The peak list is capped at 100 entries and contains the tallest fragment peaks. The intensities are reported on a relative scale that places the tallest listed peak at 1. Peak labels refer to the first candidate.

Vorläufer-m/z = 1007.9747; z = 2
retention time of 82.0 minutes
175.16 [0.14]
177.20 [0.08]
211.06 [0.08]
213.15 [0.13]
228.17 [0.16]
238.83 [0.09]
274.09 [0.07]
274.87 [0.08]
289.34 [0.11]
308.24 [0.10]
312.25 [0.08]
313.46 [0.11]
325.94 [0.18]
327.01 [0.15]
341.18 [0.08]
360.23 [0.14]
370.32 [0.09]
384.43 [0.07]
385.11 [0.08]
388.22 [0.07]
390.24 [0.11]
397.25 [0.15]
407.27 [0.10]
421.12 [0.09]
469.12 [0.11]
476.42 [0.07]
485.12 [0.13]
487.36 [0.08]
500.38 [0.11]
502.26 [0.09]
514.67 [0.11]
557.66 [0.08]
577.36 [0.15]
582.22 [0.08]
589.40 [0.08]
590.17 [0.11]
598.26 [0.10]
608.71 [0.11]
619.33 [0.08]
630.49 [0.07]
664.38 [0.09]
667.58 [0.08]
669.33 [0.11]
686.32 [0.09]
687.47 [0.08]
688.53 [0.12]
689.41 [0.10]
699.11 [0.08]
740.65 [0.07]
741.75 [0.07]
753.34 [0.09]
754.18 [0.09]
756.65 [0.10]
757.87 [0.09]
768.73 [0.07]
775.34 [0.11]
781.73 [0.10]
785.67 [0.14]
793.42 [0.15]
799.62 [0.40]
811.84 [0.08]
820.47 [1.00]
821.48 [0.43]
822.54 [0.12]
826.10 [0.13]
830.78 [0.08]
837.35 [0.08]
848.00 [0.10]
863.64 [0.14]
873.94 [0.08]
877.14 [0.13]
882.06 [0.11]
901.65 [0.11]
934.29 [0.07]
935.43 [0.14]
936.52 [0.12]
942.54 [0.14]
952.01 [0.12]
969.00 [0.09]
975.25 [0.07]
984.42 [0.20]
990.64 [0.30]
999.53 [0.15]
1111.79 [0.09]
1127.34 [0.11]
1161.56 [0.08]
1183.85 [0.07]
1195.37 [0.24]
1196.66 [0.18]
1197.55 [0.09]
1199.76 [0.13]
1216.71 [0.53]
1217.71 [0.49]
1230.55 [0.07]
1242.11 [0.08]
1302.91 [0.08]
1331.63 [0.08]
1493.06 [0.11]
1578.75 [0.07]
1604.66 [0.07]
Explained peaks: 175.16 = y1+, 211.06 = b2+, 289.34 = y3+, 308.24 = b3-H2O+, 360.23 = y4+, 397.25 = a4+, 407.27 = b4-H2O+, 799.62 = b8+, 820.47 = y8+, 821.48 = y8+ M+1, 935.43 = y9+, 1216.71 = y12+, 1217.71 = y12+ M+1, 1331.63 = y13+
Putative IDs:
1) LPDVGDSDPLADPFSEAGGR [fairly high]
Elemental formula: C86H131N23O33 | Theoretical neutral mass: 2013.9280 Da | Precursor error: +3.4 ppm | Share of listed intensity explained: 30% | Observed mass: 2013.935 Da

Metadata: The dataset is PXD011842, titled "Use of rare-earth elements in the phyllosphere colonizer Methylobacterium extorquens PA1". Organism: Methylorubrum extorquens PA1. Digestion of the proteins employed trypsin. Instrument used: Orbitrap Fusion. Fragmentation used: HCD. Expect fragment mass errors of up to 0.5 m/z.